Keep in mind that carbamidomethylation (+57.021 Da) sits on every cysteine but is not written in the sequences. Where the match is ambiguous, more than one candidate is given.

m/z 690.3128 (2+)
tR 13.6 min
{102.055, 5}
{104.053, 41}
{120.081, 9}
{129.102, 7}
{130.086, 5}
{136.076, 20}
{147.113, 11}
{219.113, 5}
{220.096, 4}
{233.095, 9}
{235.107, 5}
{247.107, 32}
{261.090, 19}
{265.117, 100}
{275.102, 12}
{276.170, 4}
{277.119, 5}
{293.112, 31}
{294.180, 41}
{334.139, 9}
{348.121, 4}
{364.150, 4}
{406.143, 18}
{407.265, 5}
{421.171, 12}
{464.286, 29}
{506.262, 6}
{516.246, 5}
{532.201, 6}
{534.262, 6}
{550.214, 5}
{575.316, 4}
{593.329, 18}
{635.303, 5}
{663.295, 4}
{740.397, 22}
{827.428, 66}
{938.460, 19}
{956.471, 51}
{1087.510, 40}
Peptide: EYMESFEGIFK
Reliability: high, 99%
Modifications: none
Formula: C64H90N12O20S
Calculated mass: 1378.6115 Da
Precursor error: -0.3 ppm
Matched intensity: 89%
Neutral mass: 1378.611 Da
Peak labels: 102.06 = a(1); 104.05 = imm. M; 120.08 = imm. F; 129.10 = y(1)-H2O; 130.09 = y(1)-NH3; 136.08 = imm. Y; 147.11 = y(1); 233.10 = internal-ME-CO; 235.11 = internal-SF; 261.09 = internal-ME; 265.12 = a(2); 275.10 = b(2)-H2O; 276.17 = y(2)-H2O; 277.12 = internal-FE; 293.11 = b(2); 294.18 = y(2); 334.14 = internal-FEG; 348.12 = internal-MES; 364.15 = internal-ESF; 406.14 = b(3)-H2O; 407.27 = y(3); 421.17 = internal-SFEG; 464.29 = y(4); 575.32 = y(5)-H2O; 593.33 = y(5); 740.40 = y(6); 827.43 = y(7); 938.46 = y(8)-H2O; 956.47 = y(8); 1087.51 = y(9)

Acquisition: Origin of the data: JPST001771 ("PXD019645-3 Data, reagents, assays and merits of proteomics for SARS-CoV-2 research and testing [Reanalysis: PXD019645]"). Sample conditions: material: cells. Proteolysis: trypsin. The mass spectrometer used for acquisition was Orbitrap Fusion Lumos.